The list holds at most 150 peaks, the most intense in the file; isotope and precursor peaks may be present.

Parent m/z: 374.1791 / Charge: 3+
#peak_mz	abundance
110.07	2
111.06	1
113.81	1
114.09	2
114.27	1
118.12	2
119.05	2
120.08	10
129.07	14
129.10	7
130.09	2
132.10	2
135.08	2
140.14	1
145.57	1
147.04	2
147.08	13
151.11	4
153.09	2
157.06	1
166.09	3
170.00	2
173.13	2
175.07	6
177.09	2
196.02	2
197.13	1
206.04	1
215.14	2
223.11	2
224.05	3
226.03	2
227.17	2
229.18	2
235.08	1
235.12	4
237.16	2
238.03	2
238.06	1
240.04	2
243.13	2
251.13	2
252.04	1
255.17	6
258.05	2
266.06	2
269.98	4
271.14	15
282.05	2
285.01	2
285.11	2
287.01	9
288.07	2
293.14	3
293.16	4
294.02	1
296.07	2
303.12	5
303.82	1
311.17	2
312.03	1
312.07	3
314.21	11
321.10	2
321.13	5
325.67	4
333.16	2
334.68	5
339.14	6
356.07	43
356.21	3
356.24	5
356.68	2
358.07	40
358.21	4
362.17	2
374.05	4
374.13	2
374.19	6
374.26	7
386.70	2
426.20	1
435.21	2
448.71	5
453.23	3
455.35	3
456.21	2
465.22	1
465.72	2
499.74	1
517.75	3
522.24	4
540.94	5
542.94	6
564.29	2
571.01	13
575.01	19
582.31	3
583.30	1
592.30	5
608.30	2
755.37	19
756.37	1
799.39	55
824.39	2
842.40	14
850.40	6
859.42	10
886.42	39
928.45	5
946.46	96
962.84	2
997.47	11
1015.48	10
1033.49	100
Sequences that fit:
- SSSSYRRMF, probability 99%
Monoisotopic mass: 1119.5131 Da; Intensity explained: 38%; Bond coverage: 6 of 8; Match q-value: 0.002; Source protein: Vimentin (VIM, P08670); Residues: 7-15; Species: Homo sapiens
Assigned peaks:
1033.49 y8
946.46 y7
755.37 y5-NH3
842.40 y6-NH3
147.08 a2
1015.48 y8-H2O
859.42 y6
120.08 immonium F
175.07 b2
928.45 y7-H2O
592.30 y4-NH3
453.23 y3
166.09 y1
386.70 y5^2
157.06 b2-H2O
465.22 y7-NH3^2
756.37 y5-NH3+i

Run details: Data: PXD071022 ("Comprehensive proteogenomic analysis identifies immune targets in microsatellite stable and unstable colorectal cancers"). Taxonomy: Homo sapiens. The analysis was done without digesting the sample with a protease. Mass spectrometer used: Orbitrap Ascend.